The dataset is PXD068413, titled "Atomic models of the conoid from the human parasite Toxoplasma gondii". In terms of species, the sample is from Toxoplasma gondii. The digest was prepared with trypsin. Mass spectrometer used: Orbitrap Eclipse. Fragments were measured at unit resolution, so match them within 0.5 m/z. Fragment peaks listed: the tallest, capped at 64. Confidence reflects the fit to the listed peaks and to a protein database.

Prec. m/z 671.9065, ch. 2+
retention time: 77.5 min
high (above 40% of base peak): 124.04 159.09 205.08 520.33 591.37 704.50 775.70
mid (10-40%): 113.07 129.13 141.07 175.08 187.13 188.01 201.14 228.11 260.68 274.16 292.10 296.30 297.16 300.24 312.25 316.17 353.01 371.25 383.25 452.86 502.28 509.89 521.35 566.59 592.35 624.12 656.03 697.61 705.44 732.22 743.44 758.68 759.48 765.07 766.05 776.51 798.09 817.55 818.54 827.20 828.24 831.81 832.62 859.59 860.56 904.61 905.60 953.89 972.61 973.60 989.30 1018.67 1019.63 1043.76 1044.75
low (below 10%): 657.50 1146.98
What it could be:
1. SVLALTTLQQLR	probable
Elemental formula: C59H107N17O18; Precursor error: +0.3 ppm; Source protein: Histone lysine methyltransferase, SET, putative (TGME49_292170, S8F0I2); Location: 856-867
Ions assigned:
a2 159.09
y1 175.08
b2 187.13
b3 300.24
b4 371.25
y5 657.50
y7 859.59
y7 M+1 860.56
y8 972.61
y8 M+1 973.60
y9 1043.76
y9 M+1 1044.75